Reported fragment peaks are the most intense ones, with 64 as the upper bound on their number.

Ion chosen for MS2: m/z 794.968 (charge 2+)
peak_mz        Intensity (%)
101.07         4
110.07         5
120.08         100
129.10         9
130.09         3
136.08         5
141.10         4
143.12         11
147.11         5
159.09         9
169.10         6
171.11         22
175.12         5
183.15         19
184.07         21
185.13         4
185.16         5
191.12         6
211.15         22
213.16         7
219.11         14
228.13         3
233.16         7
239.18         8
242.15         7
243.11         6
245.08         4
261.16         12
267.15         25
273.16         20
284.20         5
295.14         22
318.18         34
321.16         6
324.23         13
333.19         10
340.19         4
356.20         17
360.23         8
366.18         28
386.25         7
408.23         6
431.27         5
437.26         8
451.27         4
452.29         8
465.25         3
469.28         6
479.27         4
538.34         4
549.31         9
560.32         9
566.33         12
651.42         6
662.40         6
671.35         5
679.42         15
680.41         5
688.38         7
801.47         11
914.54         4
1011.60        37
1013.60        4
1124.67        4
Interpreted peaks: y1 = 147.11, y2 = 333.19, y4 = 560.32, y5 = 688.38, y6 = 801.47, y8 = 1011.60, b2 = 171.11, b3 = 318.18, b4 = 465.25, y1-H2O = 129.10, y1-NH3 = 130.09, y5-NH3 = 671.35, a2 = 143.12, a4 = 437.26, internal-LPI = 324.23, internal-IQN = 356.20, internal-AFF = 366.18, internal-FFL = 408.23, internal-PIIQ = 452.29, internal-IIQN = 469.28, internal-AFFL = 479.27, internal-PIIQN = 566.33, internal-PIIQNL = 679.42, imm. Q = 101.07, imm. F = 120.08, imm. W = 159.09
Candidates:
- VAFFLPIIQNLWK (prob. 0.99)
Mods: none; Theoretical neutral mass: 1587.9177 Da; Matched intensity: 55%; Backbone bonds with an ion: 9 of 12; Protein match: AAA+ ATPase domain-containing protein (NCU06484, Q7RYJ0); Location: 1129-1141; Stretches of unproven order: V1-A2, P6-I7, N10-L11

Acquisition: The biological source of the sample is Neurospora crassa. Sample details: strain: FGSC 2489; genotype: wild type; medium: Vogel's salts, pre-grown on 2% sucrose; treatment: cellobiose; dose: 0.5%; time: 2 minute. Digestion was done with trypsin. MS instrument: Q Exactive.